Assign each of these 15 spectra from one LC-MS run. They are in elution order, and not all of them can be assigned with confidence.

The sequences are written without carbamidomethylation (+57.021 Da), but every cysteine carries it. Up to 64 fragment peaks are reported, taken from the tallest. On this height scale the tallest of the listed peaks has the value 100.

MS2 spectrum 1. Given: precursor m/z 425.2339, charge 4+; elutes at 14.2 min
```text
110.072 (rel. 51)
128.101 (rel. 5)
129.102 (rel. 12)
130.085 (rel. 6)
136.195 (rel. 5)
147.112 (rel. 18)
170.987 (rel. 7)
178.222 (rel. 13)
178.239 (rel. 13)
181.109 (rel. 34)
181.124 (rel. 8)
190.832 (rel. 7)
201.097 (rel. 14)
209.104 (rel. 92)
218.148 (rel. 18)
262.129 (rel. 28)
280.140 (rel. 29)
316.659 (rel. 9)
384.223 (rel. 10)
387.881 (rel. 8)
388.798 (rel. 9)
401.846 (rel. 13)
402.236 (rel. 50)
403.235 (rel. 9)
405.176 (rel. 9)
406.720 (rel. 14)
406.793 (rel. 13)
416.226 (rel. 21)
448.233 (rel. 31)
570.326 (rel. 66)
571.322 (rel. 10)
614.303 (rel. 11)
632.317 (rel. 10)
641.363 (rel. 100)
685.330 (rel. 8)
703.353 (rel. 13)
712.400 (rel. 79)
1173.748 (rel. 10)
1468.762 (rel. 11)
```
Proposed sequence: no reliable match

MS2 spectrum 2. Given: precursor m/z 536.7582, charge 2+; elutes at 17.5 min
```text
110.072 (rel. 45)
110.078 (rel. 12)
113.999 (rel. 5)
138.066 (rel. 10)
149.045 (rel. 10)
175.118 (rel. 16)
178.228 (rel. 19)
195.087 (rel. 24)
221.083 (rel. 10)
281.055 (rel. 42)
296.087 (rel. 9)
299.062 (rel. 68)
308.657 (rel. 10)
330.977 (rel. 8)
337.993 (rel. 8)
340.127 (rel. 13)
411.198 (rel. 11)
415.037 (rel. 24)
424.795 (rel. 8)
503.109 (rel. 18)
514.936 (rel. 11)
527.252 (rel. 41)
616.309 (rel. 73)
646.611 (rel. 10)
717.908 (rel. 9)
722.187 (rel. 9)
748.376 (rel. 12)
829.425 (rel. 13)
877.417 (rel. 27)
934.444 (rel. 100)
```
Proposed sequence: no confident match

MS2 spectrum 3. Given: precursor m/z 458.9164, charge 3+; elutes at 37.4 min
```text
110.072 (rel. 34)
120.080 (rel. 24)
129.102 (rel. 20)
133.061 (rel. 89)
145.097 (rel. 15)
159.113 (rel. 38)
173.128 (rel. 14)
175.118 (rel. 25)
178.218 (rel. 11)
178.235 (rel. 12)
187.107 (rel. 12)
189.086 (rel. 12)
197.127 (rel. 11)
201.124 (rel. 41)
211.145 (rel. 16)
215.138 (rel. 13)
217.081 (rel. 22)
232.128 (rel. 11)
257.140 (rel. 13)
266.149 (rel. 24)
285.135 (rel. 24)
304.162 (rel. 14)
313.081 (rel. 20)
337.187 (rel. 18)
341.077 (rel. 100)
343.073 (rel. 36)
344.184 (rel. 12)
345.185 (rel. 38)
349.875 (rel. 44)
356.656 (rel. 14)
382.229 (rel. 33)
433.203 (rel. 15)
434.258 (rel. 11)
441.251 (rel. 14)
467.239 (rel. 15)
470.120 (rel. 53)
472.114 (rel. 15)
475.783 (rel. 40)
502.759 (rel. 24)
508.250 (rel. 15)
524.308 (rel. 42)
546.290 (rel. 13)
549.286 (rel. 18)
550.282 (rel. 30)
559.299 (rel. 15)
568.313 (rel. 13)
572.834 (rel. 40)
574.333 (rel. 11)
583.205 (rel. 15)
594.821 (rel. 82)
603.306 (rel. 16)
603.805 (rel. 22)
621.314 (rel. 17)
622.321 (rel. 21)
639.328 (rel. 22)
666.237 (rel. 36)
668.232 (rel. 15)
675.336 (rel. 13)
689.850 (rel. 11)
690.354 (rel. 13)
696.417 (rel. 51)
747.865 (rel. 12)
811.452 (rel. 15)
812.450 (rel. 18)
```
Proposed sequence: unknown

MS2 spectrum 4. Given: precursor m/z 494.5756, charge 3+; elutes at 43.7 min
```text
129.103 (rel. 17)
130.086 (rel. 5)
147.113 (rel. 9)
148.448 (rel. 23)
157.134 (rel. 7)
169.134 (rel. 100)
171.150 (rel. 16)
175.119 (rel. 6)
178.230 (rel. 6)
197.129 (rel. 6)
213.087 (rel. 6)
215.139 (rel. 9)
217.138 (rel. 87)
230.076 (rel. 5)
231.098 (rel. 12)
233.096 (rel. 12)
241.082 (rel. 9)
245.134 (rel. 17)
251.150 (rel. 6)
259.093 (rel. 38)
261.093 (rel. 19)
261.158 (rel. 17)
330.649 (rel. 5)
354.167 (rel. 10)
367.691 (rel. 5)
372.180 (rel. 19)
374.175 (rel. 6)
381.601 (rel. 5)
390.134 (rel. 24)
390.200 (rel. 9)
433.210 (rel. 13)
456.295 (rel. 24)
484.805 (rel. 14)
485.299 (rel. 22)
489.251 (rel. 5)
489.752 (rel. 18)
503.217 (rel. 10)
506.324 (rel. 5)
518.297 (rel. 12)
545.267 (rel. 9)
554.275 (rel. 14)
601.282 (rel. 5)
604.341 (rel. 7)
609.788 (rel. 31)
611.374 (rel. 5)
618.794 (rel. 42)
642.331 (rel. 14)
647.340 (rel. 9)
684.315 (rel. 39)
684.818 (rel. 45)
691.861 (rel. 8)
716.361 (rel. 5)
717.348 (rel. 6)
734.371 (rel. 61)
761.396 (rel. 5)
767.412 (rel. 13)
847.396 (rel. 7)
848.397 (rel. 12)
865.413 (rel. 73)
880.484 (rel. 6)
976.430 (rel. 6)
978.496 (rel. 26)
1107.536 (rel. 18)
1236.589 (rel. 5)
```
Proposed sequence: not identified
Part of the spectrum fits: LMEEIMSEKENK, 3+, precursor 494.24. Ions: 147.113 is y1, 245.134 is b2, 261.158 is y2, 374.175 is b3, 390.200 is y3, 503.217 is b4, 518.297 is y4, 647.340 is y5, 734.371 is y6, 865.413 is y7, 978.496 is y8, 1107.536 is y9

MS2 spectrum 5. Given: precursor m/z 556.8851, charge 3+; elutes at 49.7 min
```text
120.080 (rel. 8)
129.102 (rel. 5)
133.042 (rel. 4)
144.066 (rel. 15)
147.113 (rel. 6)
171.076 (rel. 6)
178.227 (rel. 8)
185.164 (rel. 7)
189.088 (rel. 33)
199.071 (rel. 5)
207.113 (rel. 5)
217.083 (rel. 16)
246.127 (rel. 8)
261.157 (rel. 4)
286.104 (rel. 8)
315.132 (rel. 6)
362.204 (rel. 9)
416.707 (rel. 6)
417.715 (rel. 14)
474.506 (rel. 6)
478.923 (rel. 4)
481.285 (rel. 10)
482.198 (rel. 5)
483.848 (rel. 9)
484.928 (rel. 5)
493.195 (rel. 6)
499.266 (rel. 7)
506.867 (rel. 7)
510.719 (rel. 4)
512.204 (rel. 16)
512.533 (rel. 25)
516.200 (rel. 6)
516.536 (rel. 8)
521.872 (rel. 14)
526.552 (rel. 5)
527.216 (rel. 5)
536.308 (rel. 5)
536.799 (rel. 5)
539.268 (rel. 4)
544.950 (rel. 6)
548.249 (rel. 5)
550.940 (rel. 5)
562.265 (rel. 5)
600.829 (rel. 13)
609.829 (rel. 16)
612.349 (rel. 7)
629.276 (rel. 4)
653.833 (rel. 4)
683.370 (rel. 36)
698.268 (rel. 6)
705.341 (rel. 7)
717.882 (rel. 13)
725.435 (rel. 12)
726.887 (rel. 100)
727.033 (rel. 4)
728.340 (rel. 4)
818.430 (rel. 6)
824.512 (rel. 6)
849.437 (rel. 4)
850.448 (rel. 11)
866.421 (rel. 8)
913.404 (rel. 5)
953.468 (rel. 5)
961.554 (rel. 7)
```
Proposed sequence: no peptide assigned

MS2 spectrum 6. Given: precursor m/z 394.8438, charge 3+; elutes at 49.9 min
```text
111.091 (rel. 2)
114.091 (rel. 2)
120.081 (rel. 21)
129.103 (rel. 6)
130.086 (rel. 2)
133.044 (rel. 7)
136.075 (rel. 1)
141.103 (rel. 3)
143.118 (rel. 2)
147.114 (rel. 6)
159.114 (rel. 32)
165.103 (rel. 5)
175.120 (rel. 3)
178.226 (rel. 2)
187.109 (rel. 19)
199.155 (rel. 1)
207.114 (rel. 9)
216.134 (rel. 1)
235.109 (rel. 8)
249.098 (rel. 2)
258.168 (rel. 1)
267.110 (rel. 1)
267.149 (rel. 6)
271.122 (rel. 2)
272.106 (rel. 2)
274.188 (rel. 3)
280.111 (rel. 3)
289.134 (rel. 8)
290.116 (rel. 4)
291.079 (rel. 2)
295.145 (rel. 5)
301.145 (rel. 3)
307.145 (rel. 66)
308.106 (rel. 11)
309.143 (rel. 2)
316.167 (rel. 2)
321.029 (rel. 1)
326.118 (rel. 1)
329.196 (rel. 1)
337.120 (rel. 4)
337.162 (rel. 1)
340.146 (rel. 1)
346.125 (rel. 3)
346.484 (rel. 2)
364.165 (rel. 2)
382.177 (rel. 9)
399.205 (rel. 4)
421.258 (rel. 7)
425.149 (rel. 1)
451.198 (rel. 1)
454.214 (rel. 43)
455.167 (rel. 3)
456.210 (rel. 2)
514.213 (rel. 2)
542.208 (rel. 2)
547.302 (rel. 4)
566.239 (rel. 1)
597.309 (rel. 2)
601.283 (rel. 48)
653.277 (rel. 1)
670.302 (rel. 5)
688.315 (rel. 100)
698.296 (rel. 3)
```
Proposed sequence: unidentified

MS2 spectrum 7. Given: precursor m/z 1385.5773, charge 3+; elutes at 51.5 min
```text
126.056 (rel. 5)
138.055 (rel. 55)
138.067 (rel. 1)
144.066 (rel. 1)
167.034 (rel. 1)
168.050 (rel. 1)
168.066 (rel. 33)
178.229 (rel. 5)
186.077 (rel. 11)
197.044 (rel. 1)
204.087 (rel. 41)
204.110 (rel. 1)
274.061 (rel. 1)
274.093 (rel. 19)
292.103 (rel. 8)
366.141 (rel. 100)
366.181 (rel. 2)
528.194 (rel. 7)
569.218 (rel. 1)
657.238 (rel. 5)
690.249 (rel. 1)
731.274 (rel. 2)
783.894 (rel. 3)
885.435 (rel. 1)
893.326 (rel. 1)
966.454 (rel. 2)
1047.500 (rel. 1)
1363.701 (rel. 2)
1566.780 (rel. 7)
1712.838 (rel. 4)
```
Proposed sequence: unknown

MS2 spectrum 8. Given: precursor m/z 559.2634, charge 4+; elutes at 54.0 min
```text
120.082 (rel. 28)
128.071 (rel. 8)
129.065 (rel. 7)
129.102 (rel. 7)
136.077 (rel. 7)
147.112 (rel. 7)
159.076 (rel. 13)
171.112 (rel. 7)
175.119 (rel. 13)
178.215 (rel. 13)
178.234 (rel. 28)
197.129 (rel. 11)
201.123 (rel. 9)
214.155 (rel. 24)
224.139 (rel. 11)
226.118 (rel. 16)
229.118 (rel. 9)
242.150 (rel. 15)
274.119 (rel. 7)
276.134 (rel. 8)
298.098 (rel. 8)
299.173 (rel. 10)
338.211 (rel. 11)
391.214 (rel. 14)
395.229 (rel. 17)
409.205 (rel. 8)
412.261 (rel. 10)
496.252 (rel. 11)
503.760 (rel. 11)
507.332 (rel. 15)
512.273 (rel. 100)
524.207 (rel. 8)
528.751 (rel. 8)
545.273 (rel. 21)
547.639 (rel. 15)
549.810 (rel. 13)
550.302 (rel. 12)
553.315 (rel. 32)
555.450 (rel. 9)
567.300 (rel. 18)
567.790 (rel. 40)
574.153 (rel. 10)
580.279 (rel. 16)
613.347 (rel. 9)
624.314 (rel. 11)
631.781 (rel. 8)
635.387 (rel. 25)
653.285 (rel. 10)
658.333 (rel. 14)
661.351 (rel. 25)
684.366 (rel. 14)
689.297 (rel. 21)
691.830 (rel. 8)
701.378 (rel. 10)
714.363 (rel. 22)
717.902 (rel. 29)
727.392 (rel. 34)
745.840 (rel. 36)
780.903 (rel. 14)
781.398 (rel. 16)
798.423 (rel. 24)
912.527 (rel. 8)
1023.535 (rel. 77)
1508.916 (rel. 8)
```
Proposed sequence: unassigned

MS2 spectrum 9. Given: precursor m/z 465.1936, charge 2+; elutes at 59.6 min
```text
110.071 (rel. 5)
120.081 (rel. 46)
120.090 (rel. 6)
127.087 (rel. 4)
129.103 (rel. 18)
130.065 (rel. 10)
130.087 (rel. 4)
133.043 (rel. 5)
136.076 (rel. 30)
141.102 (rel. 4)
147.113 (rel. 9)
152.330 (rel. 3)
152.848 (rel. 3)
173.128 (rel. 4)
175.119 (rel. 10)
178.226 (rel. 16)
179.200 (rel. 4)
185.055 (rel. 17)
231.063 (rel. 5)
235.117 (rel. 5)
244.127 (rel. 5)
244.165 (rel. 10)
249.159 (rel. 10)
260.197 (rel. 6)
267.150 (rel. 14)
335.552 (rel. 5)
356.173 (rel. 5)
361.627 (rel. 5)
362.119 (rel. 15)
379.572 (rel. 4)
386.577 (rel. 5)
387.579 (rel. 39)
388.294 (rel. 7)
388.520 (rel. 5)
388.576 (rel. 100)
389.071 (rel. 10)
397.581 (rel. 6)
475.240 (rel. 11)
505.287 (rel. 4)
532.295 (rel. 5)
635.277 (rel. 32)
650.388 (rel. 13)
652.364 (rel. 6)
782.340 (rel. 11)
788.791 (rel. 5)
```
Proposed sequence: no reliable match

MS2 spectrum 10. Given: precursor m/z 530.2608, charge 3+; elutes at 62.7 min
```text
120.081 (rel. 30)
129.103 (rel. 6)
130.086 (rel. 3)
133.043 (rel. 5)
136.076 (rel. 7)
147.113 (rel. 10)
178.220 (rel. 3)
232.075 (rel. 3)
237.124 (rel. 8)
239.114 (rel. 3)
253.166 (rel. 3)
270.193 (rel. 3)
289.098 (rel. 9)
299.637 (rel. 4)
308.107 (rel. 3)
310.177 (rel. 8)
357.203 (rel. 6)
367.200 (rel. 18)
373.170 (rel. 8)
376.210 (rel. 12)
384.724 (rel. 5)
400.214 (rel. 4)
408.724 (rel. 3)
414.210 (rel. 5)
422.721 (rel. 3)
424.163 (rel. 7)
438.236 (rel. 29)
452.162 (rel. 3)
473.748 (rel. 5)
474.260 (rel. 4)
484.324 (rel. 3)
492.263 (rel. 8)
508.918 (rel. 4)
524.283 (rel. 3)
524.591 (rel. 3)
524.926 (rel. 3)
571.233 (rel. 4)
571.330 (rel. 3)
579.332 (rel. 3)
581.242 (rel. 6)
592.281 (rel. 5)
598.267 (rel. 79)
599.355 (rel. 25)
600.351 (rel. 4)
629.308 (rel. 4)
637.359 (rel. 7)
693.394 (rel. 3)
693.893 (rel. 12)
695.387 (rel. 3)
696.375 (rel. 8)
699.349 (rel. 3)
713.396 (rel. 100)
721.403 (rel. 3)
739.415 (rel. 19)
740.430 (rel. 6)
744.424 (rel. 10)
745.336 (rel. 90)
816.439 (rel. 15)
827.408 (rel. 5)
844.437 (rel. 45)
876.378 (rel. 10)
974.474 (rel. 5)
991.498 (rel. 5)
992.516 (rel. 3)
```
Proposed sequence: IRITDNMFCAGYK
Confidence in the match: good, 90%
Chemical formula: C69H109N19O20S2 | Residues the ladder does not order: I1-R2, I3-T4
Matched peaks: 120.081 is imm F, 129.103 is y1-H2O, 130.086 is y1-NH3, 133.043 is imm C(cam), 136.076 is imm Y, 147.113 is y1, 232.075 is int CA, 253.166 is b2-NH3, 270.193 is b2, 289.098 is int CAG, 299.637 is y5++, 308.107 is int FC, 310.177 is y2, 357.203 is b6++, 367.200 is y3, 373.170 is y6++, 414.210 is b7-NH3++, 422.721 is b7++, 438.236 is y4, 452.162 is int CAGY, 484.324 is b4, 581.242 is y5-NH3, 598.267 is y5, 599.355 is b5, 695.387 is b6-H2O, 696.375 is b6-NH3, 713.396 is b6, 745.336 is y6, 816.439 is a7, 827.408 is b7-NH3, 844.437 is b7, 876.378 is y7, 974.474 is b8-NH3, 991.498 is b8

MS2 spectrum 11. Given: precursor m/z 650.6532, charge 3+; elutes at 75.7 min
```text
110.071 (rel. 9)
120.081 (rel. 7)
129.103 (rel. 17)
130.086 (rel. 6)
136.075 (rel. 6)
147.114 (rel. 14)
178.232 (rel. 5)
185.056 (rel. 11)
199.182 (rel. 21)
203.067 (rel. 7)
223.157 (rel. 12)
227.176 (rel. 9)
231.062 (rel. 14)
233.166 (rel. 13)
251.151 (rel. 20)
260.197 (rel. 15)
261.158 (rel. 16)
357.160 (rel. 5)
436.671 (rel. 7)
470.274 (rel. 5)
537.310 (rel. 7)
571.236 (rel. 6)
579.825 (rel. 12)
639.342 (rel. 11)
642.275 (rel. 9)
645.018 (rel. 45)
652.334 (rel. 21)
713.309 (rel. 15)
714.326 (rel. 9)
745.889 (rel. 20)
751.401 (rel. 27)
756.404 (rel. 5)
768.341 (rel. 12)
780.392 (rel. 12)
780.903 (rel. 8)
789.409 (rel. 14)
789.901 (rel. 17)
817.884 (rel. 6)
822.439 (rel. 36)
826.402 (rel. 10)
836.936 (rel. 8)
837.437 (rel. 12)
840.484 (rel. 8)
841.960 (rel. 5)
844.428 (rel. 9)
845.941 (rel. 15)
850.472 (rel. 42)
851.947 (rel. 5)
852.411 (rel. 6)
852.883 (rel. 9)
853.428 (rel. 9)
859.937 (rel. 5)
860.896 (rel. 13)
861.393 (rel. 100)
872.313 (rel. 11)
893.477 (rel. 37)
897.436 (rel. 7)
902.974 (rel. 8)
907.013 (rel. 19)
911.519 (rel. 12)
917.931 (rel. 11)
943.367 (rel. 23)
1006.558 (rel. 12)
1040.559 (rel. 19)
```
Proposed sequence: unassigned

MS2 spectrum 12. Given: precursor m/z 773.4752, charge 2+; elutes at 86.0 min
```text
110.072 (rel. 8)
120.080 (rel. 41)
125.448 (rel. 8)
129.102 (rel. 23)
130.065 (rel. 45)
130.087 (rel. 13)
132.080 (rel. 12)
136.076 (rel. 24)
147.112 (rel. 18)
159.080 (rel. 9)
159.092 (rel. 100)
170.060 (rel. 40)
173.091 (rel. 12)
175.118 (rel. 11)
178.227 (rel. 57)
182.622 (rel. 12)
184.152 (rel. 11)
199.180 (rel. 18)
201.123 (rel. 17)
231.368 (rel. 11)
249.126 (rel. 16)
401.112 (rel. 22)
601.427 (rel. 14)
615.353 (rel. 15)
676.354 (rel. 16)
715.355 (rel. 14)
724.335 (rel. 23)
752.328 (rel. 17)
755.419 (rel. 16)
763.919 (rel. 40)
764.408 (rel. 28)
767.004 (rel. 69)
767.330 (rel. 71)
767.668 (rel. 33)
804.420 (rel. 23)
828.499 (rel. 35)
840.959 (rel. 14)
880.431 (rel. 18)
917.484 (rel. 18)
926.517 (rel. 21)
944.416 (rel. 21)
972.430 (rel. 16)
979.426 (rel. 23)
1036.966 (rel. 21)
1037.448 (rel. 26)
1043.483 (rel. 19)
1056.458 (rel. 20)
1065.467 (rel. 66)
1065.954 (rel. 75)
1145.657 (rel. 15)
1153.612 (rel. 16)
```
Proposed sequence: unassigned

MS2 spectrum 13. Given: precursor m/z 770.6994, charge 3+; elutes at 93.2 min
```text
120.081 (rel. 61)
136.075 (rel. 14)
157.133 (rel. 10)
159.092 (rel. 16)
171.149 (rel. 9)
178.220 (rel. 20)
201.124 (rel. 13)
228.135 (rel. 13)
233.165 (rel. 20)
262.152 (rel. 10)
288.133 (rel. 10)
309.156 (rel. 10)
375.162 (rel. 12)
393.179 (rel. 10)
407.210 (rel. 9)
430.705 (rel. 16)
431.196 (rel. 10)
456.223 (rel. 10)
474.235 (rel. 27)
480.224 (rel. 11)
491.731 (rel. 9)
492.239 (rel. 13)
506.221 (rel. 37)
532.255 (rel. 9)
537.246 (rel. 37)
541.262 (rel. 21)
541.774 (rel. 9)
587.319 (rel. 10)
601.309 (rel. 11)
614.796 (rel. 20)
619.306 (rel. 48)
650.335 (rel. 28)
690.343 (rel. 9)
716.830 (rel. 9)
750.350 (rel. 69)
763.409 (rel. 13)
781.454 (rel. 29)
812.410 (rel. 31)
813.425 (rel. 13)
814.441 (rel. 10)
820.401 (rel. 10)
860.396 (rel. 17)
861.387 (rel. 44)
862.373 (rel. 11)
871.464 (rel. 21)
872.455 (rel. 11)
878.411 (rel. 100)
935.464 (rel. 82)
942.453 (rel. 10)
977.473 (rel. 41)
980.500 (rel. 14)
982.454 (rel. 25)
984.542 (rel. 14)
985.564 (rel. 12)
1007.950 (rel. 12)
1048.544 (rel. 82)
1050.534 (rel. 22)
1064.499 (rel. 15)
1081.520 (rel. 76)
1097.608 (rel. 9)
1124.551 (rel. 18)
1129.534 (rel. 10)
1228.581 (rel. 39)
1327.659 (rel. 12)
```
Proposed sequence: unknown

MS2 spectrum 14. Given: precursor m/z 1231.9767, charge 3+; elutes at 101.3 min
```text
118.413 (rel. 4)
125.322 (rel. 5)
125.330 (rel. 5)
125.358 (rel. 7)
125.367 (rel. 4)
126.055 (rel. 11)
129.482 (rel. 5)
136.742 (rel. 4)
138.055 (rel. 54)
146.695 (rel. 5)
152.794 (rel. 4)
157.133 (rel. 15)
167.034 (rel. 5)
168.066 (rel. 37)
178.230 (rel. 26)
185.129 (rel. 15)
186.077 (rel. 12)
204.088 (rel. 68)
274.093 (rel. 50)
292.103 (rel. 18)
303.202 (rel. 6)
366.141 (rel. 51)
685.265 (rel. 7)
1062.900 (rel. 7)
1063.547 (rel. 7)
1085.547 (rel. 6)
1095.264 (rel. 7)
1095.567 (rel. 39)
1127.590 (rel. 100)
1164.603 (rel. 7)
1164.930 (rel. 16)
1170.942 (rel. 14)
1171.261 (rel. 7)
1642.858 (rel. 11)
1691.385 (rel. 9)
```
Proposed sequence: no peptide assigned

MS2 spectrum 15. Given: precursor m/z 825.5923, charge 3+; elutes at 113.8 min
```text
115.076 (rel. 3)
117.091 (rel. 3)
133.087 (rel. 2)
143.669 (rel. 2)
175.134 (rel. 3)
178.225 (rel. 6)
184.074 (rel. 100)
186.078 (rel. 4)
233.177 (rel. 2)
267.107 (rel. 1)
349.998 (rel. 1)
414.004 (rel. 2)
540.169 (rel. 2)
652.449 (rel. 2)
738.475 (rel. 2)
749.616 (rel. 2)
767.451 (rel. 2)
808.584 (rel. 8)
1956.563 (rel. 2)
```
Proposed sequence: unidentified

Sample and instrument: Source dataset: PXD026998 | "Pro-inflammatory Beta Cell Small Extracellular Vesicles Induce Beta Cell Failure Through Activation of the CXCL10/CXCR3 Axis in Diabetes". Sampled organism(s): Mus musculus. The study examines how small extracellular vesicles released by pancreatic beta cells exposed to pro-inflammatory cytokines affect beta-cell function and islet inflammation. Proteomics compared small EVs from cytokine-treated and untreated MIN6 mouse beta cells. Sample conditions: strain: MIN6; material: small extracellular vesicles from beta cells; treatment: pro-inflammatory cytokines. The enzyme used for digestion was trypsin. Spectra were acquired by HCD fragmentation; the instrument was Orbitrap Fusion Lumos.